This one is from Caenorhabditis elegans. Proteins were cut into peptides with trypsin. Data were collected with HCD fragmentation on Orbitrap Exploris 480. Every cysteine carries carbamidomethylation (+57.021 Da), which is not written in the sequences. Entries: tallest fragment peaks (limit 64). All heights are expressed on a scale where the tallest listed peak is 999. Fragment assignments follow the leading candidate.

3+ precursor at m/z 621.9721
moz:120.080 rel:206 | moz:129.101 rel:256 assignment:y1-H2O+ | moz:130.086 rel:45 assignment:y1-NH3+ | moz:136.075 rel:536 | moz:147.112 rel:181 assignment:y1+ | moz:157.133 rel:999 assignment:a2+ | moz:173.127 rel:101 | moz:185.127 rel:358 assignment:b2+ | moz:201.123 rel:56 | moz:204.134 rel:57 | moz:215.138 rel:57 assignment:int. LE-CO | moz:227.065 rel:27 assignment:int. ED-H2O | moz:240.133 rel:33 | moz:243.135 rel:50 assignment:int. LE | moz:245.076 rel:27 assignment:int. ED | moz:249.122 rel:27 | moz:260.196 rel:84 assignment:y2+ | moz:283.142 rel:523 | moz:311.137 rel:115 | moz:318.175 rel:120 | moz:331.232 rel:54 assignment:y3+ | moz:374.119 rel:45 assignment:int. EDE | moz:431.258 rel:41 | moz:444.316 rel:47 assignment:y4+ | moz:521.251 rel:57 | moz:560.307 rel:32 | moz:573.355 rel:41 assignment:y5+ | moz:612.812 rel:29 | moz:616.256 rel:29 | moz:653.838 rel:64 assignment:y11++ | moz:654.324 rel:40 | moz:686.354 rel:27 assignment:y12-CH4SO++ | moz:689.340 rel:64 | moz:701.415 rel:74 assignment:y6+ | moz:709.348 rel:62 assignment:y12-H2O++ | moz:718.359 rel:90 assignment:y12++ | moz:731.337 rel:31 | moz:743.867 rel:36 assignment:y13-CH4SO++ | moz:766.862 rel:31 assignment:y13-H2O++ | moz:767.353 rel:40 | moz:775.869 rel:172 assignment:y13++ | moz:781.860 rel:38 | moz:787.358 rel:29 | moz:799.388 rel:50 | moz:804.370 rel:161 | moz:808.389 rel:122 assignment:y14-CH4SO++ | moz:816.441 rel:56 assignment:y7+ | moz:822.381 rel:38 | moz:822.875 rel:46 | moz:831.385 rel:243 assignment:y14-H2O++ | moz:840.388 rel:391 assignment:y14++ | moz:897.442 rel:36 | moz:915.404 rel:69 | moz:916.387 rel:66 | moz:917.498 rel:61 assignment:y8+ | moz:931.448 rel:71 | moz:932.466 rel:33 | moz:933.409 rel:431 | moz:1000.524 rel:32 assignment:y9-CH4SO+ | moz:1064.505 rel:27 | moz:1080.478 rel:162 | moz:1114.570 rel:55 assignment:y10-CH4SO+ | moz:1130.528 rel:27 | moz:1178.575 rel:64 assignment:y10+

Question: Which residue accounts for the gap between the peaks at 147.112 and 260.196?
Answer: A residue mass of 113.084, that of leucine or isoleucine (L/I), matches the observed gap of 113.084.

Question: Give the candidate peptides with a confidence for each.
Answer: ALEDEKNM(+15.99)TDQELAIK
Estimated confidence: 0.99

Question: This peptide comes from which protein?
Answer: 26S proteasome non-ATPase regulatory subunit 14 (rpn-11, O76577), residues 260 to 275.

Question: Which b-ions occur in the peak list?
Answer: b2.

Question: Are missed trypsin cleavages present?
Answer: The count is 1, after K6.